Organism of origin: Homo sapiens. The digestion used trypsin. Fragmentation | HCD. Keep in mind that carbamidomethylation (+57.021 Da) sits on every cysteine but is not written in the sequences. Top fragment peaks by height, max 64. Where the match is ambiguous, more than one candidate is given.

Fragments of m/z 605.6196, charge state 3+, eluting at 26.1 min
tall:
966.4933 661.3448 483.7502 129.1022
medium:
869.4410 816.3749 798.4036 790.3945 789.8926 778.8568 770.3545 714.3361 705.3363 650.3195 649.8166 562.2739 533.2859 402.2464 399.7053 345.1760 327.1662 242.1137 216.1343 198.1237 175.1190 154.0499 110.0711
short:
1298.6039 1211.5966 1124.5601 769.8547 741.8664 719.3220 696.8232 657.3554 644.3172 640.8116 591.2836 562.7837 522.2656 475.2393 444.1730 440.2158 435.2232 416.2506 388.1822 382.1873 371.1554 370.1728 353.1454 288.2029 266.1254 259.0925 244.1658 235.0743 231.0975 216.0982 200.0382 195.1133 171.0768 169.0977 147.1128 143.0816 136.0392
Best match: (carb)-SKEESSGTPAHQMNLR (99%)
Elemental formula: C72H119N25O28S; Matched intensity: 60%; Source protein: Fermitin family homolog 2 (FERMT2, Q96AC1); Location: 409-424; Precursor neutral mass: 1813.837 Da; Residues the ladder does not order: G7-T8
Marked peaks: [(966.4933, "y8"), (661.3448, "y5"), (483.7502, "y8 2+"), (399.7053, "y6 2+"), (798.4036, "y6"), (533.2859, "y4"), (110.0711, "imm(H)"), (175.1190, "y1"), (650.3195, "y12 2+ isotope"), (869.4410, "y7"), (649.8166, "y12 2+"), (778.8568, "y14 2+"), (242.1137, "b2-NH3"), (714.3361, "y13 2+"), (327.1662, "GTPA internal"), (562.2739, "y15 3+"), (770.3545, "y14-H2O 2+ isotope"), (402.2464, "y3"), (705.3363, "y13-H2O 2+"), (769.8547, "y14-H2O 2+"), (288.2029, "y2"), (640.8116, "y12-H2O 2+"), (371.1554, "b3-NH3"), (388.1822, "b3"), (259.0925, "EE internal"), (231.0975, "EE-CO internal"), (1124.5601, "y10"), (435.2232, "y7 2+"), (1211.5966, "y11"), (475.2393, "y8-NH3 2+"), (370.1728, "b3-H2O"), (169.0977, "PA internal"), (644.3172, "y5-NH3"), (266.1254, "HQ internal"), (562.7837, "y10 2+")]